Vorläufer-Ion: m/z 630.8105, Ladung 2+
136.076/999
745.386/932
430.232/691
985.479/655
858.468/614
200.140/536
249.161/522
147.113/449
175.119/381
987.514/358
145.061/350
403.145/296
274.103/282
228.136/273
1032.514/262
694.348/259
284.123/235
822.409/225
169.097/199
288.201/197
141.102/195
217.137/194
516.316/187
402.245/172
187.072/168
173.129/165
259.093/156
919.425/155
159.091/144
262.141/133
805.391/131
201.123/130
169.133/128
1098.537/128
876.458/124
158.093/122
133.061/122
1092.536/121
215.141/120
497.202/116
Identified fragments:
- 145.061: b2
- 158.093: y1-NH3
- 175.119: y1
- 274.103: b3
- 288.201: y2
- 403.145: b4
- 516.316: y4
- 745.386: y6
- 858.468: y7
- 987.514: y8
- 1098.537: y9-H2O
Candidates:
* SGEEINDDILR - confident, 99%
PTMs: none; Formula: C51H85N15O22; Calculated monoisotopic mass: 1259.5994 Da; Mass error: +5.6 ppm; Share of listed intensity explained: 33%; Cleavages seen: 7 of 10; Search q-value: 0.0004; Residues the ladder does not order: S1-G2, N6-D7, D8-I9

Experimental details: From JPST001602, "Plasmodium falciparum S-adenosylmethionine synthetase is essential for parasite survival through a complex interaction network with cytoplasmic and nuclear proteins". Recorded for this sample: organism: Plasmodium falciparum; strain: NF54; extract: streptavidin pull-down of biotinylated proteins; method: nanoLC-MS/MS Orbitrap Exploris 480 DDA positive mode. Proteins were cut into peptides with trypsin. Fragmentation = HCD.